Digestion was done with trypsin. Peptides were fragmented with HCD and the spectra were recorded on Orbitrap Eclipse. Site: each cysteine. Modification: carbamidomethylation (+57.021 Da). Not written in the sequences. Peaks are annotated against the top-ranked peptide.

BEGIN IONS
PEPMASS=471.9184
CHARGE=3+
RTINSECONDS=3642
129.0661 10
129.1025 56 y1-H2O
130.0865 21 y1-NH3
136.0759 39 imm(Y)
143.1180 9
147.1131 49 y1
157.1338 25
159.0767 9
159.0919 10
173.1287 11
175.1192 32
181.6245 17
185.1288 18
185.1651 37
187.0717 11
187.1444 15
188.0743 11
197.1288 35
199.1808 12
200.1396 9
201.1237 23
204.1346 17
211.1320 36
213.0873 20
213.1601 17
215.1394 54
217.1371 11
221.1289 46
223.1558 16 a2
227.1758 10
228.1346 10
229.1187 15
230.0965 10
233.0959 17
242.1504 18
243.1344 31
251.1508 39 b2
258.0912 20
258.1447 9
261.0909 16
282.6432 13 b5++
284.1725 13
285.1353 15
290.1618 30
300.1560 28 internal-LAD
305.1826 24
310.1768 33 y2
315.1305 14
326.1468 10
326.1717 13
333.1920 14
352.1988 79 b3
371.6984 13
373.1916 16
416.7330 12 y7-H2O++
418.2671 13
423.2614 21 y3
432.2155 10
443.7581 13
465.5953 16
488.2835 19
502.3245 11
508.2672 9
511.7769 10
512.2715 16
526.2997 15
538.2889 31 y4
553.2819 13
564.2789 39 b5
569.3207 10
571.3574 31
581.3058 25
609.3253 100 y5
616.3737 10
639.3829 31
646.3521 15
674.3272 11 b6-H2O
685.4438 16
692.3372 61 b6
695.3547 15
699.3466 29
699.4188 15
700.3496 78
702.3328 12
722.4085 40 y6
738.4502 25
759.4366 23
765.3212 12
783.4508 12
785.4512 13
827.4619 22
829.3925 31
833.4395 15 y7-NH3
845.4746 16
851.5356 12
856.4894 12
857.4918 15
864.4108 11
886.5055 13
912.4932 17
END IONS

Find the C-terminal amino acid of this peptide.
Lysine, K.

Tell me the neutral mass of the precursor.
1412.733 Da, from (m/z − 1.00728) × 3.

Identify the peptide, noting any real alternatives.
HITPDQLADLYK (prob. 0.99)

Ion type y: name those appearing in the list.
y1, y2, y3, y4, y5 and y6.

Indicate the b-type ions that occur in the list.
b2, b3, b5 and b6.

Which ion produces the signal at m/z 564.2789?
The peak at m/z 564.2789 belongs to b5, i.e. the first 5 residues (HITPD), charge 1+.